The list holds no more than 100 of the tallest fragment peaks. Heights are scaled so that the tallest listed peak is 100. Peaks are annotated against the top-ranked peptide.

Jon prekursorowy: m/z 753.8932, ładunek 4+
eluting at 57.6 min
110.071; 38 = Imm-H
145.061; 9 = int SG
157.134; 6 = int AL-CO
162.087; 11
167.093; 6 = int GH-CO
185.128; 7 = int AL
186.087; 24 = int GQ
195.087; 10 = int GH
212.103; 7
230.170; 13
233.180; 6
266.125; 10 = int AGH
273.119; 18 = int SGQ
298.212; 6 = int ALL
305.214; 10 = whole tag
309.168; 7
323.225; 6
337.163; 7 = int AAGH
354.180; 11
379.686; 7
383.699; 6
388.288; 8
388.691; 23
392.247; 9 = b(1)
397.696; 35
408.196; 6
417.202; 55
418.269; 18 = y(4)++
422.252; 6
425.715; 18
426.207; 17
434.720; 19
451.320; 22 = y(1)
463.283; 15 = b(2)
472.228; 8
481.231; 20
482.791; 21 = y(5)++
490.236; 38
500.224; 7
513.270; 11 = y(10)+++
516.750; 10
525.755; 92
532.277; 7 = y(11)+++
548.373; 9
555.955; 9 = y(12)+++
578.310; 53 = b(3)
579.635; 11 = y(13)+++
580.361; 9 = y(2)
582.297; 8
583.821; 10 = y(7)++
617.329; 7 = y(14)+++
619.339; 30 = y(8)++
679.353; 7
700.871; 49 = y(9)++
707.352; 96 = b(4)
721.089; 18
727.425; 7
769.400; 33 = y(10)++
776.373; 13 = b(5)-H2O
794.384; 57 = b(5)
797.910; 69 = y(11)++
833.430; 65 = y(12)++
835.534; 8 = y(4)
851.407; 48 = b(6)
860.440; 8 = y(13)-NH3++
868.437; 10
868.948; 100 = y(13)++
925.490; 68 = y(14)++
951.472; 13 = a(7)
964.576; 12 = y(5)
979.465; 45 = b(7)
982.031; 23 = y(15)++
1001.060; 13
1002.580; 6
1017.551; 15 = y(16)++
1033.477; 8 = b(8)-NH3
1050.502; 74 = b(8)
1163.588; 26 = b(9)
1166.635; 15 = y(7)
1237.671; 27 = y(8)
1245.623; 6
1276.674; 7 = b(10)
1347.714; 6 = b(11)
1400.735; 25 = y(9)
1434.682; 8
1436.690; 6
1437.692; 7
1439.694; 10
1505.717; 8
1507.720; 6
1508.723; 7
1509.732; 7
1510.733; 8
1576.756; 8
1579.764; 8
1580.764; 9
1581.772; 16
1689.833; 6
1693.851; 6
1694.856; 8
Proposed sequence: [+304.2071]-SADESGQALLAAGHYASDEVREK[+304.2071], 0.99
Mods: a TMTpro tag on the N-terminus and a TMTpro tag on K23
Formula: C116[13C]14H208N32[15N]4O45
Calculated mass: 3011.5445 Da
Mass error: -0.3 ppm
Intensity explained: 66%
Cleavages seen: 20 of 22
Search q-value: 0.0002
From protein: Spectrin alpha chain, non-erythrocytic 1 (SPTAN1, Q13813)
Location: 419-441
Taxon: Homo sapiens
Precursor neutral mass: 3011.544 Da

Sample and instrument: Sample: Homo sapiens. Sample details: strain: HEC-50B; material: cells; time: 12 days culture; extract: phosphopeptides (Fe-NTA enrichment); mixed conditions: wild type and MAPK14 knockout, 2D monolayer and 3D spheroid; fraction: 4. Digestion protease: trypsin. The measurements used Orbitrap Exploris 480 as the mass spectrometer and HCD for fragmentation.